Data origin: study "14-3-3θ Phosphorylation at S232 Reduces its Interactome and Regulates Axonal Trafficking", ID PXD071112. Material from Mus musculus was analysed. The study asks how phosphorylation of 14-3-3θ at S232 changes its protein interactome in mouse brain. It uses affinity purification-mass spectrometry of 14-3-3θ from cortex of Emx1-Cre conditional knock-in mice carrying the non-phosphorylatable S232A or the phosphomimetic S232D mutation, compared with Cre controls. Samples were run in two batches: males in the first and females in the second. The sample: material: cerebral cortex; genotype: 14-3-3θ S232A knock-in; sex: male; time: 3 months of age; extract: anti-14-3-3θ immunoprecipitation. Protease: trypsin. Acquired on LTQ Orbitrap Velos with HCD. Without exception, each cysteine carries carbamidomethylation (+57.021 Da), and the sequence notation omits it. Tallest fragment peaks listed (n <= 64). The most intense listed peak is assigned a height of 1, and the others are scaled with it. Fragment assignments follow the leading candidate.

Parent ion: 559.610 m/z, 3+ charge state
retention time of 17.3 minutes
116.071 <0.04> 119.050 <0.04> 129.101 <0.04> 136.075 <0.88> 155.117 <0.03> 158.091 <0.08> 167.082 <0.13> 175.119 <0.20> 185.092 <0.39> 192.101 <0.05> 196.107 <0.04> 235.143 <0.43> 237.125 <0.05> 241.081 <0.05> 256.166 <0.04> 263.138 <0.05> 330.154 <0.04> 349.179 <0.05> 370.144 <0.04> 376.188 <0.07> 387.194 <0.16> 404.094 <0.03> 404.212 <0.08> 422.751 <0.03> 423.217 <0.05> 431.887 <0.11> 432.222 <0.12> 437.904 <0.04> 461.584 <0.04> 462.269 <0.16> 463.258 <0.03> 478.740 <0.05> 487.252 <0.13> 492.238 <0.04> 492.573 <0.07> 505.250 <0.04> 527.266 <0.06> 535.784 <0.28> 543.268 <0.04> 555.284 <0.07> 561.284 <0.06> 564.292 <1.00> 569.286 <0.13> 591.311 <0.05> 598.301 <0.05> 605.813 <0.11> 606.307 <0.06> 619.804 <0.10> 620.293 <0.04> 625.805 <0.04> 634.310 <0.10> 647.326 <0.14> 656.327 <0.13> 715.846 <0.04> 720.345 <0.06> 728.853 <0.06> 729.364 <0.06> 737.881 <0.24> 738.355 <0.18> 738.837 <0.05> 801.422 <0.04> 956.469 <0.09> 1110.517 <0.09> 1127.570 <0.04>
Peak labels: none made
Interpretation: no confident match
Observed mass: 1675.808 Da